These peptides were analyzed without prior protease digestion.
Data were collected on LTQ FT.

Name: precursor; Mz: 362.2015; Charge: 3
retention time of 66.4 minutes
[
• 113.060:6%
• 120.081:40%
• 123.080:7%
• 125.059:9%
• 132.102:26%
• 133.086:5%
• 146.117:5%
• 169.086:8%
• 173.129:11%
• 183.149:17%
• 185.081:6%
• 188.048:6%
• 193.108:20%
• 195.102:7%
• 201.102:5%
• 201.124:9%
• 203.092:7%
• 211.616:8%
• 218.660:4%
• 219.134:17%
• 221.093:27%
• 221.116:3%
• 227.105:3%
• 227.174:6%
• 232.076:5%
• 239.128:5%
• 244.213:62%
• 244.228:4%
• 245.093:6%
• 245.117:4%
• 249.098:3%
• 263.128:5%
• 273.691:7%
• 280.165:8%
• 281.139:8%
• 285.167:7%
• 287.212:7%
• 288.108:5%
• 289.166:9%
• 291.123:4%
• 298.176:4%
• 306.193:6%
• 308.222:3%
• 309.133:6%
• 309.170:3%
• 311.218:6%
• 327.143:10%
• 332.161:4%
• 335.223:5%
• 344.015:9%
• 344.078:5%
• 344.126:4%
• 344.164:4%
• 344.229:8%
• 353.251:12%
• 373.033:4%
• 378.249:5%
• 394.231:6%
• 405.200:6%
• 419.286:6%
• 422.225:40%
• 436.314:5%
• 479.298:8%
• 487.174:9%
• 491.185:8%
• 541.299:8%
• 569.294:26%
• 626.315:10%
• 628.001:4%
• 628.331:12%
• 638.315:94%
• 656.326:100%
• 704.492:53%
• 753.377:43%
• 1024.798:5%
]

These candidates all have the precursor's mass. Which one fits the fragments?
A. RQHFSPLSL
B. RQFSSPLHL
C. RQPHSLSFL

A, that is, RQHFSPLSL. Matched b and y fragment ions: 8 for A, 3 for B and 2 for C.

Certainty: 0.99
Peak labels:
ion	m/z
y1	132.10
y2	219.13
b2	285.17
b3	422.23
b3²⁺	211.62
b4	569.29
b5	656.33
b6	753.38
y2-H2O	201.12
b3-NH3	405.20
b5-H2O	638.32
a3	394.23
a4	541.30
a5	628.33
int. SPL-H2O	280.17
int. SPL	298.18
int. FSP	332.16
imm. F	120.08